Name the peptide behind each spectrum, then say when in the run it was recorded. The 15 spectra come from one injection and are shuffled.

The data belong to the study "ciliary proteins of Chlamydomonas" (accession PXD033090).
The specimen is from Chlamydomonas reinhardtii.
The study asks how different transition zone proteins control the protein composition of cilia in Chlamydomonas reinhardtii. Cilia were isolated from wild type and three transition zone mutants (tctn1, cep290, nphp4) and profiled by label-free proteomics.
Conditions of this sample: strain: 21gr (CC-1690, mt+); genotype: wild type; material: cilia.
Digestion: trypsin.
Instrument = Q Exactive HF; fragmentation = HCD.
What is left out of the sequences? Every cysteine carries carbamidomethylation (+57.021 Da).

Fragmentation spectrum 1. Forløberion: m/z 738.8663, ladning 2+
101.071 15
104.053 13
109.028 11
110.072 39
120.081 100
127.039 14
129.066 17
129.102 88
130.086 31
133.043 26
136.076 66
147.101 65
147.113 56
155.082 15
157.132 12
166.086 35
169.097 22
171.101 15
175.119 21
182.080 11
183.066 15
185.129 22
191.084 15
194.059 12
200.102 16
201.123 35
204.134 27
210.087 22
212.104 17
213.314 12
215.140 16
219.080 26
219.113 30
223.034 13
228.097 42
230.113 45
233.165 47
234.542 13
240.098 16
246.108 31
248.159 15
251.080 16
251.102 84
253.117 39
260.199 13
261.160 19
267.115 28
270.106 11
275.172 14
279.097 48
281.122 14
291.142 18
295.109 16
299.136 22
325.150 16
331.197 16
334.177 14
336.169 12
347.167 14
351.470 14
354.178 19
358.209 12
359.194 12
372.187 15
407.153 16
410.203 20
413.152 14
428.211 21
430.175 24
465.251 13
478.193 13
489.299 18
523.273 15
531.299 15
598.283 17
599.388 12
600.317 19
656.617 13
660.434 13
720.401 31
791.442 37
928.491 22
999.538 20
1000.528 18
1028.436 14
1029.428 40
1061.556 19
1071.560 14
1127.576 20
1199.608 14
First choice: DYAGAAHAFQQGLK (prob. 0.99)
Identified fragments: 120.081 is imm F; 129.102 is y1-H2O+; 251.102 is a2+; 136.076 is imm Y; 147.113 is y1+; 279.097 is b2+; 110.072 is imm H; 791.442 is y7+; 720.401 is y6+; 130.086 is y1-NH3+; 928.491 is y8+; 999.538 is y9+; 1127.576 is y11+; 407.153 is b4+; 200.102 is int. AGA; 101.071 is imm Q; 260.199 is y2+; 478.193 is b5+
RT: 66.7 min

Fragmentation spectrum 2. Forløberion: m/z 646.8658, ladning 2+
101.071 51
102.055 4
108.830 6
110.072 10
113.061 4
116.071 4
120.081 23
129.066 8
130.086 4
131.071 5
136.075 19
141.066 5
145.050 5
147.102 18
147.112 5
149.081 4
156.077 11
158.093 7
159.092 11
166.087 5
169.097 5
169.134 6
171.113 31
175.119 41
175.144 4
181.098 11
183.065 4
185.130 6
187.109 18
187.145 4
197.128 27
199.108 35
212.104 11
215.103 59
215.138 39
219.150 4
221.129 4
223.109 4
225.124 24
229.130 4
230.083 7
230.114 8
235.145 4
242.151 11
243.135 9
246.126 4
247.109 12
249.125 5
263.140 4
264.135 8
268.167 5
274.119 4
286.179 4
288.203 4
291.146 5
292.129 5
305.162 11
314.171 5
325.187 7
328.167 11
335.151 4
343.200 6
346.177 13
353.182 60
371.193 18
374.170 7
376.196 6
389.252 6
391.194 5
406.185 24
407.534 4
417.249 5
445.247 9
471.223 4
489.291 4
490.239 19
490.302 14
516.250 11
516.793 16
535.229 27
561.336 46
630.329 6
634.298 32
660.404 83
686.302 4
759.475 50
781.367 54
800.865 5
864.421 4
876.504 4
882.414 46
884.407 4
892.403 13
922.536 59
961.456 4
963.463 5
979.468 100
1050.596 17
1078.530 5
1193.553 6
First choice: ELQYVVATTLR (prob. 0.99)
Identified fragments: 660.404 is y6+; 353.182 is b3-H2O+; 922.536 is y8+; 101.071 is imm Q; 759.475 is y7+; 561.336 is y5+; 175.119 is y1+; 215.138 is a2+; 225.124 is b2-H2O+; 136.075 is imm Y; 371.193 is b3+; 1050.596 is y9+; 516.793 is y9-H2O++; 490.302 is y4+; 516.250 is b4-H2O+; 243.135 is b2+; 158.093 is y1-NH3+; 343.200 is a3+; 389.252 is y3+; 102.055 is a1+; 288.203 is y2+
Likely co-fragmented peptide: VDVPTFVEACR, charge 2, m/z 646.82; its peaks: 215.103 is b2+; 314.171 is b3+; 335.151 is y2+; 406.185 is y3+; 535.229 is y4+; 634.298 is y5+; 781.367 is y6+; 882.414 is y7+; 979.468 is y8+; 1078.530 is y9+
RT: 96.9 min

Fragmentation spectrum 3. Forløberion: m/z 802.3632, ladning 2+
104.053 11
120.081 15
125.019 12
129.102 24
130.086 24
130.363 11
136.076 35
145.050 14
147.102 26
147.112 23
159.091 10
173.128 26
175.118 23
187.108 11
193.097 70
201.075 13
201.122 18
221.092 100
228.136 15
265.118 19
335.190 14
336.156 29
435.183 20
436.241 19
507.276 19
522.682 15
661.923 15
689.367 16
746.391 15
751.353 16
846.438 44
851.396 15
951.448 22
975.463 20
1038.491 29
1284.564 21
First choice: GYVDMSTVDEATSTK (prob. 0.99)
Identified fragments: 221.092 is b2+; 193.097 is a2+; 136.076 is imm Y; 1038.491 is y10+; 173.128 is int. TV-CO; 130.086 is y1-NH3+; 129.102 is y1-H2O+; 147.112 is y1+; 951.448 is y9+; 1284.564 is y12+; 435.183 is b4+; 507.276 is y5+; 436.241 is y4+; 201.122 is int. TV; 751.353 is y7+; 335.190 is y3+; 104.053 is imm M
RT: 71.7 min

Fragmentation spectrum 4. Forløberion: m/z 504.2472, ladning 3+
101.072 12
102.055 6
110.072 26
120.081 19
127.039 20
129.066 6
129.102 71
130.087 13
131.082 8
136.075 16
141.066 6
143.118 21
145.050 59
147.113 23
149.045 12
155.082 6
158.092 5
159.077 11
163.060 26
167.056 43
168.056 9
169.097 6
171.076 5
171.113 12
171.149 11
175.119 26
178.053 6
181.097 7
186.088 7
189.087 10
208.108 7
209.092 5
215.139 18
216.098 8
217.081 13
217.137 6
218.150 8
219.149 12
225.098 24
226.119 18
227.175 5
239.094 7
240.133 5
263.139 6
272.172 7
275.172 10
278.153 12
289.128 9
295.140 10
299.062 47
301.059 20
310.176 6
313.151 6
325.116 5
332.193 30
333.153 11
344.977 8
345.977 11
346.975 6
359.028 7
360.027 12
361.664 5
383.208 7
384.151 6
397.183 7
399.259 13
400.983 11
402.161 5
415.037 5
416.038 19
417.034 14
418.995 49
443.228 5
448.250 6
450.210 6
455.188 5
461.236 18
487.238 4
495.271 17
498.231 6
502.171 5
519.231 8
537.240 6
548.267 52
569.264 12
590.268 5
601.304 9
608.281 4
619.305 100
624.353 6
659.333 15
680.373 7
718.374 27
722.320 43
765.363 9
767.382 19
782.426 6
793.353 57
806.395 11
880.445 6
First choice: SHPGASAGGAVASEGGAK (prob. 0.99)
Identified fragments: 619.305 is y7+; 129.102 is y1-H2O+; 793.353 is b10+; 548.267 is y6+; 722.320 is b9+; 332.193 is y4+; 718.374 is y8+; 110.072 is imm H; 225.098 is b2+; 147.113 is y1+; 461.236 is y5+; 226.119 is int. PGA; 130.087 is y1-NH3+; 333.153 is b8++; 275.172 is y3+; 765.363 is a10+; 216.098 is int. GAS; 519.231 is b6-H2O+; 218.150 is y2+; 186.088 is int. AGG; 397.183 is b10++; 313.151 is int. PGAS; 450.210 is b5+; 537.240 is b6+; 102.055 is imm E; 361.664 is b9++; 590.268 is b14++; 443.228 is y5-H2O+; 608.281 is b7+
RT: 6.6 min

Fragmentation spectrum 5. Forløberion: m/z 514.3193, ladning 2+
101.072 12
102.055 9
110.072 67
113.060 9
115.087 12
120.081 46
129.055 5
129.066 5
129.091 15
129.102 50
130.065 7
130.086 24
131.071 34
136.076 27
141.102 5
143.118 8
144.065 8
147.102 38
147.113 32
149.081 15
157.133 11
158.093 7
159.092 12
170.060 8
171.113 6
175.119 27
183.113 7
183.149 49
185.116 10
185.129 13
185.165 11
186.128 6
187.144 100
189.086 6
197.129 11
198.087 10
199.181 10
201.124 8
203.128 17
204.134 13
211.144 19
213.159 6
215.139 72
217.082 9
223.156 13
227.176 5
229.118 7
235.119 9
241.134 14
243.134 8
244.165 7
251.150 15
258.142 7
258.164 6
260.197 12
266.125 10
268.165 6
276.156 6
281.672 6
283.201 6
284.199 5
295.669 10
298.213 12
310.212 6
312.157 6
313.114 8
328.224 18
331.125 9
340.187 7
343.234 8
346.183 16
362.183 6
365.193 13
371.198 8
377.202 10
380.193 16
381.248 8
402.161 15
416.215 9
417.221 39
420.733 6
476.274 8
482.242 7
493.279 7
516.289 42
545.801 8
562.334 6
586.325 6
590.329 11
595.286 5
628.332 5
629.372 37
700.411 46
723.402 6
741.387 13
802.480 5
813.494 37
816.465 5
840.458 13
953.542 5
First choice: TLLALVAGGGR (prob. 0.99)
Identified fragments: 187.144 is a2+; 215.139 is b2+; 700.411 is y8+; 516.289 is y6+; 417.221 is y5+; 629.372 is y7+; 813.494 is y9+; 175.119 is y1+; 328.224 is b3+; 346.183 is y4+; 298.213 is int. LLA; 197.129 is b2-H2O+; 381.248 is b4-H2O+; 158.093 is y1-NH3+; 310.212 is b3-H2O+; 284.199 is int. ALV
RT: 105.6 min

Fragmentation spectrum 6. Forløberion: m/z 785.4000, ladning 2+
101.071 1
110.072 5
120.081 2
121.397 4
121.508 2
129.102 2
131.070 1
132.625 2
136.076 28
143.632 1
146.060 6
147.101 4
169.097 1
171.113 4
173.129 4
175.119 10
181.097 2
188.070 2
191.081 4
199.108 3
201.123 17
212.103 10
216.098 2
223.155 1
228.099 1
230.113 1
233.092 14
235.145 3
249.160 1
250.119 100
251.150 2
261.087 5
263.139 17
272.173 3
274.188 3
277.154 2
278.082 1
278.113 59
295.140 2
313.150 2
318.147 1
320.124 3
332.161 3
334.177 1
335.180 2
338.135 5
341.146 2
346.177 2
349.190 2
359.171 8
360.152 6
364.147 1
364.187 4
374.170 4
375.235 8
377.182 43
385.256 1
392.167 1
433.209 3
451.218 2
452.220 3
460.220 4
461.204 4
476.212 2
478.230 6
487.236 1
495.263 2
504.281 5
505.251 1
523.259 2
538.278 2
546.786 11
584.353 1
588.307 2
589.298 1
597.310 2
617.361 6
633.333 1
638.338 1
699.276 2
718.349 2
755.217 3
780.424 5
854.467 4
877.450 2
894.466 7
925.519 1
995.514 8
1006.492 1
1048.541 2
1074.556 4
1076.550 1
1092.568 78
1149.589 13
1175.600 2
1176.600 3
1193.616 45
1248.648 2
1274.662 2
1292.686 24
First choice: NYVTPTNYLETVR (prob. 0.99)
Identified fragments: 250.119 is a2+; 1092.568 is y9+; 278.113 is b2+; 1193.616 is y10+; 377.182 is b3+; 136.076 is imm Y; 1292.686 is y11+; 263.139 is int. YV; 201.123 is int. VT; 546.786 is y9++; 175.119 is y1+; 359.171 is b3-H2O+; 995.514 is y8+; 375.235 is y3+; 894.466 is y7+; 360.152 is b3-NH3+; 617.361 is y5+; 478.230 is b4+; 780.424 is y6+; 504.281 is y4+; 261.087 is b2-NH3+; 173.129 is int. VT-CO; 364.187 is int. YVT; 171.113 is int. TP-CO; 1074.556 is y9-H2O+; 460.220 is b4-H2O+; 461.204 is b4-NH3+; 199.108 is int. TP; 235.145 is int. YV-CO; 274.188 is y2+; 349.190 is a3+; 597.310 is y10++; 181.097 is int. TP-H2O; 216.098 is int. TN; 313.150 is int. PTN; 295.140 is int. PTN-H2O; 1175.600 is y10-H2O+; 277.154 is int. YL; 346.177 is int. YVT-H2O; 1274.662 is y11-H2O+; 588.307 is y10-H2O++; 476.212 is int. PTNY; 538.278 is y9-NH3++; 249.160 is int. YL-CO; 638.338 is y11-NH3++; 589.298 is int. PTNYL
RT: 104.9 min

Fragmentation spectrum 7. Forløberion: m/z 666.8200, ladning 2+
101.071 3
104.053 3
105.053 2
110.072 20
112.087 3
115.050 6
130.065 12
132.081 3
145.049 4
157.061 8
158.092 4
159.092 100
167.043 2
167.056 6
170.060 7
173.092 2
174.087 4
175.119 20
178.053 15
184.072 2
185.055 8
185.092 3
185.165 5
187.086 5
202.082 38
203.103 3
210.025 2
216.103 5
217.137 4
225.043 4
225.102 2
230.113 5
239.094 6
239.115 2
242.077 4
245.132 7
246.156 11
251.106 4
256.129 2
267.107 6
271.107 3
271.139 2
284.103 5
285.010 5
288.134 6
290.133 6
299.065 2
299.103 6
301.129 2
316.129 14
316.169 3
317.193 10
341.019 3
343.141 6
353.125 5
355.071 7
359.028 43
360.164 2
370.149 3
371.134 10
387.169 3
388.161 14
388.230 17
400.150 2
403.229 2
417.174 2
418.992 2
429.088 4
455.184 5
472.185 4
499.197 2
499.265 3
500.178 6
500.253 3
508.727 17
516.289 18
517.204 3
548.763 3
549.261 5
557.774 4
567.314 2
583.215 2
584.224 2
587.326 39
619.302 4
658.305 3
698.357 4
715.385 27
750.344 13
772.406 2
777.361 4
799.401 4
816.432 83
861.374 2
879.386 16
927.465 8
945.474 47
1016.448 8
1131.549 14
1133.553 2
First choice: SNWETQAQAAAR (prob. 0.99)
Identified fragments: 159.092 is imm W; 816.432 is y8+; 945.474 is y9+; 587.326 is y6+; 202.082 is b2+; 715.385 is y7+; 175.119 is y1+; 516.289 is y5+; 388.230 is y4+; 388.161 is b3+; 316.129 is int. WE; 1131.549 is y10+; 246.156 is y2+; 317.193 is y3+; 371.134 is b3-NH3+; 1016.448 is b9+; 927.465 is y9-H2O+; 185.055 is b2-NH3+; 500.178 is b4-NH3+; 288.134 is int. WE-CO; 230.113 is int. TQ; 799.401 is y8-NH3+; 698.357 is y7-NH3+; 158.092 is y1-NH3+; 174.087 is a2+; 658.305 is prec-NH3++; 517.204 is b4+; 370.149 is b3-H2O+; 112.087 is imm R-NH3; 101.071 is imm Q; 499.265 is y5-NH3+; 360.164 is a3+; 417.174 is int. WET; 184.072 is b2-H2O+; 301.129 is int. NW; 499.197 is b4-H2O+; 271.139 is int. AQA
RT: 31.9 min

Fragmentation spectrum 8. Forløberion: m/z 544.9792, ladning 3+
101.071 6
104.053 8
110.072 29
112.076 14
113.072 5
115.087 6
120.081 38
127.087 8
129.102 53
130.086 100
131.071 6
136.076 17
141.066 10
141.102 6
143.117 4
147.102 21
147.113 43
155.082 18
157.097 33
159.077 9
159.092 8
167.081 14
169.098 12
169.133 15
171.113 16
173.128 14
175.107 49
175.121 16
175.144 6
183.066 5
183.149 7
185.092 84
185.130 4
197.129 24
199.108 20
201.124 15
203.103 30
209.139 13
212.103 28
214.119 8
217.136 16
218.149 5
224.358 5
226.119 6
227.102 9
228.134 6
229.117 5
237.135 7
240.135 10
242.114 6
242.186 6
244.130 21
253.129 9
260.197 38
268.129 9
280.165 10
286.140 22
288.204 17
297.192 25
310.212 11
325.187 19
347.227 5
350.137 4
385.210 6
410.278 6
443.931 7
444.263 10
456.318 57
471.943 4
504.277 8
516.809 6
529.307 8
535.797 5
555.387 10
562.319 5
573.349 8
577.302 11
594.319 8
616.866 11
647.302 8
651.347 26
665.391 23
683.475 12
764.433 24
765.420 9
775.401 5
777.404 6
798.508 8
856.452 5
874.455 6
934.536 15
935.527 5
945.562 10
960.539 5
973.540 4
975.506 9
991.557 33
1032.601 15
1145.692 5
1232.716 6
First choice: TTTPSLSFDKVPVLK (prob. 0.99)
Identified fragments: 130.086 is y1-NH3+; 185.092 is b2-H2O+; 456.318 is y4+; 129.102 is y1-H2O+; 175.107 is a2+; 147.113 is y1+; 120.081 is imm F; 260.197 is y2+; 203.103 is b2+; 665.391 is y12++; 286.140 is b3-H2O+; 1032.601 is y9+; 683.475 is y6+; 616.866 is y11++; 310.212 is int. PVL; 444.263 is y12+++ iso1; 555.387 is y5+; 798.508 is y7+; 573.349 is y10++; 647.302 is int. PSLSFD; 443.931 is y12+++; 242.186 is y2-H2O+; 516.809 is y9++; 385.210 is int. PSLS; 1232.716 is y11+; 1145.692 is y10+; 350.137 is int. SFD
RT: 109.5 min

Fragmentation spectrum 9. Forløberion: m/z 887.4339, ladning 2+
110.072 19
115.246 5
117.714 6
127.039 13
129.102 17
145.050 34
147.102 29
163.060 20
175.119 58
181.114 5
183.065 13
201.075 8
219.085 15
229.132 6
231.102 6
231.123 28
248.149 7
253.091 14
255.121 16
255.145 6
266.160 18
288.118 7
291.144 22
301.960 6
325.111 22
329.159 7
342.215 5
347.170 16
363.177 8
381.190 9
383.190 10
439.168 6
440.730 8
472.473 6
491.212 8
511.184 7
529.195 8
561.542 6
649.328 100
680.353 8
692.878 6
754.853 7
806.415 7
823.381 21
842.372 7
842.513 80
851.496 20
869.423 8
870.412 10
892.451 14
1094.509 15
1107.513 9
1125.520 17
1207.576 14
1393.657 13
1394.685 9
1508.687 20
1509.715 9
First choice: KHDWISDKDPYVDR (prob. 0.99)
Identified fragments: 649.328 is y5+; 175.119 is y1+; 823.381 is y13++; 1508.687 is y12+; 110.072 is imm H; 266.160 is b2+; 1125.520 is b9+; 1094.509 is y9+; 1207.576 is y10+; 892.451 is y7+; 1393.657 is y11+; 1107.513 is b9-H2O+; 381.190 is b3+; 363.177 is b3-H2O+; 680.353 is b5+; 754.853 is y12++; 248.149 is b2-H2O+; 439.168 is int. HDW
RT: 34.2 min

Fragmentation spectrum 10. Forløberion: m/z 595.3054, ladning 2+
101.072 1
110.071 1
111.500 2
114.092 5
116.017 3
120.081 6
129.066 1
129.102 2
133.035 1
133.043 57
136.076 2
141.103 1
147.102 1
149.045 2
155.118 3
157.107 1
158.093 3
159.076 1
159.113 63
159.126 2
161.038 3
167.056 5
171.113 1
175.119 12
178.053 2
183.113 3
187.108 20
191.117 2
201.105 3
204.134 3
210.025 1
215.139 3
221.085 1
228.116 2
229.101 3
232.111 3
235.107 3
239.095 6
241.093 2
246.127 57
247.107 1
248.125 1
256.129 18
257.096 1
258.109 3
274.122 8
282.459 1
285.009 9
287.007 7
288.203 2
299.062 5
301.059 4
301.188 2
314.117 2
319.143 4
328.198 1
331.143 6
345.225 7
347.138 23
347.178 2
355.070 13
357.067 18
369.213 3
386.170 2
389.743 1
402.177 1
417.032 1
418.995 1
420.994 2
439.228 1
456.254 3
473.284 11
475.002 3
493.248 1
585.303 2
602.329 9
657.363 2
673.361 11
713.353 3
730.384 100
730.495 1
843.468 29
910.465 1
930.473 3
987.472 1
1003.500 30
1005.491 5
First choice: SVCIGAEQGLR (prob. 0.99)
Identified fragments: 730.384 is y7+; 159.113 is a2+; 133.043 is imm C(cam); 246.127 is int. CI-CO; 1003.500 is y9+; 843.468 is y8+; 347.138 is b3+; 187.108 is b2+; 175.119 is y1+; 673.361 is y6+; 473.284 is y4+; 602.329 is y5+; 274.122 is int. CI; 345.225 is y3+; 331.143 is int. CIG; 319.143 is a3+; 158.093 is y1-NH3+; 713.353 is y7-NH3+; 258.109 is int. EQ; 456.254 is y4-NH3+; 585.303 is y5-NH3+; 288.203 is y2+; 386.170 is int. GAEQ; 493.248 is y9-H2O++; 402.177 is int. CIGA; 157.107 is y1-H2O+; 328.198 is y3-NH3+; 171.113 is int. IG; 101.072 is imm Q; 129.066 is int. GA
RT: 40.0 min

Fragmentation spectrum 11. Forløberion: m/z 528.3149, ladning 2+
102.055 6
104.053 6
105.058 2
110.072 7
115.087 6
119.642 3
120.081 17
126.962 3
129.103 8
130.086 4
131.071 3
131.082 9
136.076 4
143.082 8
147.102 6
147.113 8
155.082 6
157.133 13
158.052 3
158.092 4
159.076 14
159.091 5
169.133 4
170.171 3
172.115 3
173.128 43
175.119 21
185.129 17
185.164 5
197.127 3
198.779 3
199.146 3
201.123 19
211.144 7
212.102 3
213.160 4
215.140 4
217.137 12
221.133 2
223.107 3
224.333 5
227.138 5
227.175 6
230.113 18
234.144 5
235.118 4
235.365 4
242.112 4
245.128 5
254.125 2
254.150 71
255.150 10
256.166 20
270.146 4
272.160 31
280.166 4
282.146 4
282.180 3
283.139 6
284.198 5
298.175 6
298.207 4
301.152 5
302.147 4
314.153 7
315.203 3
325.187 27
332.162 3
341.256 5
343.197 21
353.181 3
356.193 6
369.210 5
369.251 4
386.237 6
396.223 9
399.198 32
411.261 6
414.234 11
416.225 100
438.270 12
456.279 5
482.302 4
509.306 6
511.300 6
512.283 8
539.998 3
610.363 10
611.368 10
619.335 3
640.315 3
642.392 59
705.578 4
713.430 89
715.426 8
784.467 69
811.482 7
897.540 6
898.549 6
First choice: ASLAALLPGSR (prob. 0.99)
Identified fragments: 416.225 is y4+; 713.430 is y7+; 254.150 is b3-H2O+; 784.467 is y8+; 642.392 is y6+; 173.128 is int. SL-CO; 399.198 is y4-NH3+; 272.160 is b3+; 325.187 is b4-H2O+; 343.197 is b4+; 175.119 is y1+; 256.166 is int. LAA; 201.123 is int. SL; 185.129 is int. LA; 159.076 is b2+; 157.133 is int. LA-CO; 414.234 is b5+; 396.223 is b5-H2O+; 131.082 is a2+; 512.283 is y5-NH3+; 143.082 is int. AA; 211.144 is int. LP; 115.087 is int. AA-CO; 227.175 is int. LL; 155.082 is int. PG; 511.300 is y5-H2O+; 509.306 is b6-H2O+; 386.237 is a5+; 158.092 is y1-NH3+; 369.251 is int. LAAL; 242.112 is int. PGS; 302.147 is y3-NH3+; 315.203 is a4+
RT: 103.0 min

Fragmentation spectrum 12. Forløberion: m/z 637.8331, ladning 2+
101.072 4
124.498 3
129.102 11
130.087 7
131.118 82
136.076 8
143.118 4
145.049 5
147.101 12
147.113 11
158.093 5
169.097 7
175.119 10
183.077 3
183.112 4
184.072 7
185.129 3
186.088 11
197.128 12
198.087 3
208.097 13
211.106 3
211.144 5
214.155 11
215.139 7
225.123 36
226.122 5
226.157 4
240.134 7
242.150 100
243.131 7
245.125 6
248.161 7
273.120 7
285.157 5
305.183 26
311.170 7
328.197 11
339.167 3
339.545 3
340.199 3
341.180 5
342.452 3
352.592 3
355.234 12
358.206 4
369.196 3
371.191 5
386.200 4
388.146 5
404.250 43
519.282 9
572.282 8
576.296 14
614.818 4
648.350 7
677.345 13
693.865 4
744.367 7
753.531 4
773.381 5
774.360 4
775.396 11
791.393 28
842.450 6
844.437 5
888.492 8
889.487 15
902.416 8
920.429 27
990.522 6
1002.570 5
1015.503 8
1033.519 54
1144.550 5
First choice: LQLENTGDVGTK (prob. 0.99)
Identified fragments: 242.150 is b2+; 1033.519 is y10+; 404.250 is y4+; 225.123 is b2-NH3+; 791.393 is y8+; 920.429 is y9+; 305.183 is y3+; 576.296 is y6+; 677.345 is y7+; 355.234 is b3+; 147.113 is y1+; 129.102 is y1-H2O+; 214.155 is a2+; 519.282 is y5+; 1015.503 is y10-H2O+; 902.416 is y9-H2O+; 572.282 is y11-H2O++; 248.161 is y2+; 273.120 is int. NTG; 130.087 is y1-NH3+; 388.146 is int. NTGD; 371.191 is int. QLE; 1144.550 is y11-NH3+; 773.381 is y8-H2O+; 101.072 is imm Q; 774.360 is y8-NH3+
RT: 32.1 min

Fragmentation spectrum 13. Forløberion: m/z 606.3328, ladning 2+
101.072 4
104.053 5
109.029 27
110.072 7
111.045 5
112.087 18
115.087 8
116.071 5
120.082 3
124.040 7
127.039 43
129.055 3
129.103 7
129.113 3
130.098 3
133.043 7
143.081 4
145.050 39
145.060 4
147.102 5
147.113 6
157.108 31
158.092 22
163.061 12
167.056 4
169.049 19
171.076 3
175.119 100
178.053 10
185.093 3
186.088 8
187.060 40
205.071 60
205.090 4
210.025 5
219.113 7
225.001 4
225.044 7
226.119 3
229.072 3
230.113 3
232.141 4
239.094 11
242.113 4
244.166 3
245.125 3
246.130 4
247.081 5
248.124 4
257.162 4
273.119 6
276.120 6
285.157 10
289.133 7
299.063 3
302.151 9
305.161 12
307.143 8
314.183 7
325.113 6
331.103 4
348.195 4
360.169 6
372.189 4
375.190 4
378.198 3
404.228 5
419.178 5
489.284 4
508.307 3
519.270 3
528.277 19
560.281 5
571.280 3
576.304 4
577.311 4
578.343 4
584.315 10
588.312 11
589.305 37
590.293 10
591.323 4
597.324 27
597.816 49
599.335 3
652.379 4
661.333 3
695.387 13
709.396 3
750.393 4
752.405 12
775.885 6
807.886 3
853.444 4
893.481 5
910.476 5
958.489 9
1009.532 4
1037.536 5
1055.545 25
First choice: RPPTVTGPSGSR (prob. 0.90)
Identified fragments: 175.119 is y1+; 597.816 is prec-NH3++; 157.108 is y1-H2O+; 597.324 is prec-H2O++; 1055.545 is y11+; 158.092 is y1-NH3+; 528.277 is y11++; 112.087 is imm R-NH3; 958.489 is y10+; 302.151 is y3-NH3+; 1037.536 is b11+; 560.281 is y6+; 893.481 is b9+; 652.379 is b6+; 242.113 is int. GPS; 372.189 is y8-NH3++; 245.125 is y2-NH3+; 661.333 is y7+; 129.113 is a1+; 519.270 is b11++; 709.396 is b7+
RT: 6.9 min

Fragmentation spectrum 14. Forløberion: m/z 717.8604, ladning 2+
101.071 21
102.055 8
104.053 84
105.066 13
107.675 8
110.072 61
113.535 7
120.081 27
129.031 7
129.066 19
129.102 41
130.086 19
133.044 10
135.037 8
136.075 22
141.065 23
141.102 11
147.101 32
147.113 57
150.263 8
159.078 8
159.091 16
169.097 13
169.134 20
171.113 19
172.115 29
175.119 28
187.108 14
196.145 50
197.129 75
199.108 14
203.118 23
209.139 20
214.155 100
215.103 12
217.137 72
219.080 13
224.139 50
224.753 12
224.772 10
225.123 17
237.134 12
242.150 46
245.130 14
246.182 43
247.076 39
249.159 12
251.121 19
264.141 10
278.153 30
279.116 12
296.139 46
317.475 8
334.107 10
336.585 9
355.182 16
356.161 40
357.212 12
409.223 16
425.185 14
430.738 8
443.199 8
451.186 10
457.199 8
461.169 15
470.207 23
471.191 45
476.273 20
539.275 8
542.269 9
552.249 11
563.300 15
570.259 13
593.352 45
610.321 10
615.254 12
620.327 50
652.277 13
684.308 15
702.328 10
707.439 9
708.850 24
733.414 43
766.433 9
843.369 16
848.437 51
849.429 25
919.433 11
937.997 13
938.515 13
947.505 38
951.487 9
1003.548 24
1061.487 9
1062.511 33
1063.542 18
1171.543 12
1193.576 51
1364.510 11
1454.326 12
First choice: QLMDVDLGSTEVK (prob. 0.99)
Identified fragments: 214.155 is a2+; 104.053 is imm M; 217.137 is int. LM-CO; 147.113 is y1+; 1193.576 is y11+; 848.437 is y8+; 224.139 is b2-H2O+; 620.327 is y6+; 242.150 is b2+; 471.191 is b4-NH3+; 246.182 is y2+; 733.414 is y7+; 129.102 is y1-H2O+; 356.161 is b3-NH3+; 247.076 is int. MD; 947.505 is y9+; 708.850 is prec-H2O++; 470.207 is b4-H2O+; 101.071 is a1+; 476.273 is y4+; 130.086 is y1-NH3+; 171.113 is int. LG; 225.123 is b2-NH3+; 355.182 is b3-H2O+; 461.169 is int. MDVD; 563.300 is y5+; 684.308 is b6-H2O+; 187.108 is int. DV-CO; 245.130 is int. LM; 570.259 is b5-NH3+; 219.080 is int. MD-CO; 357.212 is y3-H2O+; 215.103 is int. DV; 1171.543 is b11-H2O+; 102.055 is imm E
RT: 96.8 min

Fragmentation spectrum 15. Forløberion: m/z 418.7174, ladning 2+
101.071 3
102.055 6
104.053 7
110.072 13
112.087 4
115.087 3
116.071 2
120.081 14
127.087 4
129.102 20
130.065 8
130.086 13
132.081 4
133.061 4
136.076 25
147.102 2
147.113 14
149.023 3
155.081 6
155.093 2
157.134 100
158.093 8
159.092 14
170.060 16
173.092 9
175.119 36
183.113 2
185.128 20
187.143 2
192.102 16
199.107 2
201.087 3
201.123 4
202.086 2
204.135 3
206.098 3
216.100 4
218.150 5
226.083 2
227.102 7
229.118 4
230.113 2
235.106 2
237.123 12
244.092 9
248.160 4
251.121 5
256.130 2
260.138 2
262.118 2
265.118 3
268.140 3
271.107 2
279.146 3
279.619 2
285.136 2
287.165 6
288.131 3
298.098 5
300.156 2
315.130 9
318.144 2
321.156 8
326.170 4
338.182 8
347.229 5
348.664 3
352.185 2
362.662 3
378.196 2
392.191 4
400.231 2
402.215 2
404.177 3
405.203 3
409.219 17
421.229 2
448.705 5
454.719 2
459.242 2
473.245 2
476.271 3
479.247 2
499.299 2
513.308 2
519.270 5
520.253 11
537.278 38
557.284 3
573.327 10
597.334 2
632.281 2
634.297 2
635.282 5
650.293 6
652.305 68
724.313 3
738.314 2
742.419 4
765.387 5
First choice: ALDQAYR (prob. 0.99)
Identified fragments: 157.134 is a2+; 652.305 is y5+; 537.278 is y4+; 175.119 is y1+; 136.076 is imm Y; 185.128 is b2+; 409.219 is y3+; 520.253 is y4-NH3+; 244.092 is int. DQ; 315.130 is int. DQA; 321.156 is y2-NH3+; 338.182 is y2+; 158.093 is y1-NH3+; 765.387 is y6+; 635.282 is y5-NH3+; 519.270 is y4-H2O+; 229.118 is int. LD; 112.087 is imm R-NH3; 392.191 is y3-NH3+; 201.123 is int. LD-CO; 216.100 is int. DQ-CO; 101.071 is imm Q; 634.297 is y5-H2O+; 235.106 is int. AY; 300.156 is b3+; 318.144 is y5-NH3++
RT: 8.9 min